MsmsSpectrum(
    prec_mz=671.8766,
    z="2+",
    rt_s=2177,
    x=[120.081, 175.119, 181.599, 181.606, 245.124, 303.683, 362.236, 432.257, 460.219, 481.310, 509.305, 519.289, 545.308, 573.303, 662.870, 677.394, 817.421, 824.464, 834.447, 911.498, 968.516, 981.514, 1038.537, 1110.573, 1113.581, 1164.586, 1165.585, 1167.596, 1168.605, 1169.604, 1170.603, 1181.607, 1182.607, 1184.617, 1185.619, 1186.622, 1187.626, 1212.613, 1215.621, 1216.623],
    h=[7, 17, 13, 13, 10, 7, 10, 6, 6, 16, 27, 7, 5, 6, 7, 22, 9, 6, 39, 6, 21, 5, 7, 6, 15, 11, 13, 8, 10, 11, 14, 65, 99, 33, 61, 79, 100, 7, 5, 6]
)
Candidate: (+304.21)-GFPAFSGISR
ID confidence: 99%
Also possible: n/a
PTMs: a TMTpro tag on the N-terminus
Chemical formula: C56[13C]7H96N14[15N]2O16
Calculated mass: 1341.7366 Da
Matched intensity: 28%
Bond coverage: 7 of 9
Protein: Biliverdin reductase A (Blvra, Q9CY64)
Taxon: Mus musculus
Observed mass: 1341.739 Da
Order not fixed by the main ion series: P3-A4, I8-S9
Fragment matches:
imm F: 120.081
y1: 175.119
y2-17: 245.124
b1: 362.236
y4: 432.257
PAFSG internal: 460.219
a2: 481.310
b2: 509.305
y5: 519.289
PAFSGI internal: 573.303
precursor-18(2+): 662.870
b4: 677.394
y8-17: 817.421
b5: 824.464
y8: 834.447
b6: 911.498
b7: 968.516
y9: 981.514

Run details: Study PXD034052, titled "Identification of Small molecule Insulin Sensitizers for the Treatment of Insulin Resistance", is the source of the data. Taxonomy: Mus musculus. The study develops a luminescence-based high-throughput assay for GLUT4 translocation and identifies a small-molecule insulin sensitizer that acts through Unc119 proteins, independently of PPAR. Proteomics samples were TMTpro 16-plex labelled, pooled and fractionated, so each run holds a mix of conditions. Sample details: multiplex: pooled TMTpro-16plex channels of mixed experimental conditions. Enzyme: trypsin. Fragment spectra were generated by HCD and measured on Orbitrap Eclipse.